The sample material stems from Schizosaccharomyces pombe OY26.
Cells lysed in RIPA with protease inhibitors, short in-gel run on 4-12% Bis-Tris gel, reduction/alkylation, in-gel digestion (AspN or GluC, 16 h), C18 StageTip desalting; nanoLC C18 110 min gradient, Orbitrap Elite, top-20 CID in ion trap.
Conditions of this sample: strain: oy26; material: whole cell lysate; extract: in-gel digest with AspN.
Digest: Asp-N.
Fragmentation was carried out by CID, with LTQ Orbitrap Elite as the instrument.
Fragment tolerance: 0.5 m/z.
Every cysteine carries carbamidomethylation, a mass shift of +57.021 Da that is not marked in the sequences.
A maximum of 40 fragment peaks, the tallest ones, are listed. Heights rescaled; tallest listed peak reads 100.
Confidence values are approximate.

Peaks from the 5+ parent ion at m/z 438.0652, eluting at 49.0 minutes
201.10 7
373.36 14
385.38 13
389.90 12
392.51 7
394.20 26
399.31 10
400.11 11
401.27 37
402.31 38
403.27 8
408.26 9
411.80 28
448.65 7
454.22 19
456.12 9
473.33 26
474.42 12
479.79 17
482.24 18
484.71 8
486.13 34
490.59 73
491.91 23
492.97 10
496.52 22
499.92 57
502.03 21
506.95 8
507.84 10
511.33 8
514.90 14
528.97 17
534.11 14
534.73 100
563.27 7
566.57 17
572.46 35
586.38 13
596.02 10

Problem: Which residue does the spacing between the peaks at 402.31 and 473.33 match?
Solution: Gap 71.02: alanine (A), residue mass 71.04.

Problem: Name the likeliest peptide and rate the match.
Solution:
  DNKKTRIIPRHLQLAIRN 99%

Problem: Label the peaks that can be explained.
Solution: y3 402.31, y3 isotope 403.27, y4 473.33, b4 486.13, b9++ or y13+++ 534.11, b13+++ 534.73, b14+++ 572.46, y5 586.38

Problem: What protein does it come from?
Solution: Histone H2A-alpha (hta1, P04909), residues 74 to 91 (other genes whose proteins hold it: 1).

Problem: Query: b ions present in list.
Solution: b4, b13 and b14.

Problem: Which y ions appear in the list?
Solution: y3, y4 and y5.